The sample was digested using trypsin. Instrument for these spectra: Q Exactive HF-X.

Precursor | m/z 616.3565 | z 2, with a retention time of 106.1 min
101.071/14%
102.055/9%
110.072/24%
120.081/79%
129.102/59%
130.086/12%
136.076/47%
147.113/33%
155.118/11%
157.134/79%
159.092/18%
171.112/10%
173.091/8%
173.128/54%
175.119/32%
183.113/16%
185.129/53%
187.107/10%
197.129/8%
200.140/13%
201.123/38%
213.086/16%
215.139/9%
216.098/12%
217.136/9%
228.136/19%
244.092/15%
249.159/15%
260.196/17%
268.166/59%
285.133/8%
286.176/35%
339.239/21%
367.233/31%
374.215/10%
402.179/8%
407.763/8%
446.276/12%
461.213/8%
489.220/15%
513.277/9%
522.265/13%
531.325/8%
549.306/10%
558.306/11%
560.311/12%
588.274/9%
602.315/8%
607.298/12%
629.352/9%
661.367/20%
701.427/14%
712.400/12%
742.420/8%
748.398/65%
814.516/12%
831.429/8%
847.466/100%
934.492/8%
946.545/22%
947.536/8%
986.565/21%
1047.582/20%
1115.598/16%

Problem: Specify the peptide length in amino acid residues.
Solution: A total of 11 residues.

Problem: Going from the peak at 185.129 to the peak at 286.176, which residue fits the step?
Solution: The observed gap, 101.047, agrees with the residue mass of threonine (T), 101.048.

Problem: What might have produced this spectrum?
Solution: ALTVVSTNWLK
Conf.: 99%

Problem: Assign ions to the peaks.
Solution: 129.102 = y1-H2O+; 130.086 = y1-NH3+; 147.113 = y1+; 157.134 = a2+; 159.092 = imm. W; 173.128 = internal TV-CO; 183.113 = internal TV-H2O; 185.129 = b2+; 187.107 = internal VS; 197.129 = internal LT-H2O; 201.123 = internal TV; 215.139 = internal LT; 216.098 = internal TN; 260.196 = y2+; 268.166 = b3-H2O+; 286.176 = b3+; 367.233 = b4-H2O+; 402.179 = internal TNW; 446.276 = y3+; 661.367 = y5+; 748.398 = y6+; 847.466 = y7+; 1047.582 = y9+